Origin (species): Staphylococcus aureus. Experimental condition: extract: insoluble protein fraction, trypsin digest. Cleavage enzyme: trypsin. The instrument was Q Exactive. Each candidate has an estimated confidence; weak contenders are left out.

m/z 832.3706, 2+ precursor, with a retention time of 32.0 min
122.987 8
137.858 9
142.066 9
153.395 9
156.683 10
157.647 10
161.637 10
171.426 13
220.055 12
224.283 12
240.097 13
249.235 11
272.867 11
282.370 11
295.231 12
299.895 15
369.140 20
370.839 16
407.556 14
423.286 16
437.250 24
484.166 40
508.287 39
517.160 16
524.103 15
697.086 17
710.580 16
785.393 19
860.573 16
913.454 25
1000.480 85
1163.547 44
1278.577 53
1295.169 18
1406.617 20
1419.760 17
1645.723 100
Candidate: QEQDYSQNYAYVR (very strong)
Formula: C72H102N20O26; Mass error: -0.5 ppm; Intensity explained: 47%; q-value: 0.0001; From protein: Type VII secretion system protein EssB (essB, Q99WU0); Location: 208-220; Organism: Staphylococcus aureus; Measured neutral mass: 1662.727 Da; Order taken from the database: Q1-E2, N8-Y9, Y11-R13
Fragment annotation: 240.097 = b2-H2O | 369.140 = b3-NH3 | 437.250 = y3 | 484.166 = b4-NH3 | 508.287 = y4 | 785.393 = y6 | 913.454 = y7 | 1000.480 = y8 | 1163.547 = y9 | 1278.577 = y10 | 1406.617 = y11